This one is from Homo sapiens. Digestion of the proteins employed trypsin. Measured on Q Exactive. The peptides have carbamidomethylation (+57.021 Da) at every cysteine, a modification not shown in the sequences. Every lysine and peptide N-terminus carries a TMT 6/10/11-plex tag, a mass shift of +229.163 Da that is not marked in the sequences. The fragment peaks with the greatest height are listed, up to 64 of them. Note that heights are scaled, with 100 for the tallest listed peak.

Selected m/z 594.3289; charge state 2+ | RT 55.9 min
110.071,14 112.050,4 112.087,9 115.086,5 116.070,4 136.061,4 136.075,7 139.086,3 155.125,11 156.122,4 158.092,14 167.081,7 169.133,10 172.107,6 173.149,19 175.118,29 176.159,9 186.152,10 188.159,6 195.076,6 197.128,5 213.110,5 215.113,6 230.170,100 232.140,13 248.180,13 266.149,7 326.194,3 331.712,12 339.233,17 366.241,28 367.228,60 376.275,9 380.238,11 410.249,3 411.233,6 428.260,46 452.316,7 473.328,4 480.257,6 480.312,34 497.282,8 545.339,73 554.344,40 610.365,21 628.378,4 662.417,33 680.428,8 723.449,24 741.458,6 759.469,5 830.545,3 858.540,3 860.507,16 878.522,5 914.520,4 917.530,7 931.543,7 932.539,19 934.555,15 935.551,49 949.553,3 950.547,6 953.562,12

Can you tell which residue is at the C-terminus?
Arginine, R.

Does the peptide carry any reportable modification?
Yes, the peptide carries phosphorylation on S4.

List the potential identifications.
1. HLLS[Phospho]PVGR - very strong

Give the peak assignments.
230.170 whole tag | 545.339 precursor-H3PO4^2 | 367.228 b1 | 428.260 y4 | 480.312 b2 | 662.417 b4-H3PO4 | 175.118 y1 | 723.449 y7-H3PO4 | 610.365 y6-H3PO4 | 339.233 a1 | 158.092 y1-NH3 | 110.071 imm(H) | 232.140 y2 | 331.712 b4-H3PO4^2 | 380.238 b5-H3PO4^2 | 169.133 int(PV-CO) | 112.087 imm(R-NH3) | 497.282 y5-H3PO4 | 452.316 a2 | 215.113 y2-NH3 | 411.233 y4-NH3 | 197.128 int(PV) | 759.469 b5-H3PO4 | 410.249 y4-H2O | 858.540 b6-H3PO4

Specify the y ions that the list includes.
y1, y2 and y4.